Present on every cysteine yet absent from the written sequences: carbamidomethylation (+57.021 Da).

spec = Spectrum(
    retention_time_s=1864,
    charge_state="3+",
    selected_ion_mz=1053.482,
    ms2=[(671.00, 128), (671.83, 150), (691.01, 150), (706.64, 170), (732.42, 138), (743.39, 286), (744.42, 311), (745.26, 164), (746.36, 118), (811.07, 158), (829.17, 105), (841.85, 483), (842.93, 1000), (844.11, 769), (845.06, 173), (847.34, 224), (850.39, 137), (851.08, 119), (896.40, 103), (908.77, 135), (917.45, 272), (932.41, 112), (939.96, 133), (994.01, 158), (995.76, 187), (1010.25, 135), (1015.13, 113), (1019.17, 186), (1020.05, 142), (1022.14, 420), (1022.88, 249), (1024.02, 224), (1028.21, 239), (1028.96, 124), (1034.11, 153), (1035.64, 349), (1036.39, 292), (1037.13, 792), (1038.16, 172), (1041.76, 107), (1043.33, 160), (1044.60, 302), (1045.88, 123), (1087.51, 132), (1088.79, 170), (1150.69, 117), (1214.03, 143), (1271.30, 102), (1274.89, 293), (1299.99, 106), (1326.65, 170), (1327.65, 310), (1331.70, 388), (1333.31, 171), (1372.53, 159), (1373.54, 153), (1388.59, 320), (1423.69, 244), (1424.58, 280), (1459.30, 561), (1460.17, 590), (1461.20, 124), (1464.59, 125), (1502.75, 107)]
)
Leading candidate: LQAALDDEEAGGRPAM[Dioxidation]EPGNGSLDLGGDSAGR, probability 30%
Neutral mass: 3157.424 Da
Explained peaks: 732.42 y8, 847.34 y9, 1028.21 b20 2+, 1087.51 y23 2+ or y12-NH3, 1214.03 b24 2+, 1326.65 b13, 1327.65 b27 2+, 1331.70 y27 2+, 1372.53 y15, 1373.54 y15 isotope, 1388.59 y28 2+, 1423.69 b14 or y29 2+, 1459.30 y30 2+

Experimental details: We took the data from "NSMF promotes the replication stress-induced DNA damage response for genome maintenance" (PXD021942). The sample is from Homo sapiens. Recorded for this sample: strain: HEK293T; material: cell lysate; extract: FLAG-M2 immunoprecipitation, in-gel digest. Proteolysis: trypsin. Run on Orbitrap Fusion Lumos, fragmented with CID. Fragments were measured at unit resolution, so match them within 0.5 m/z.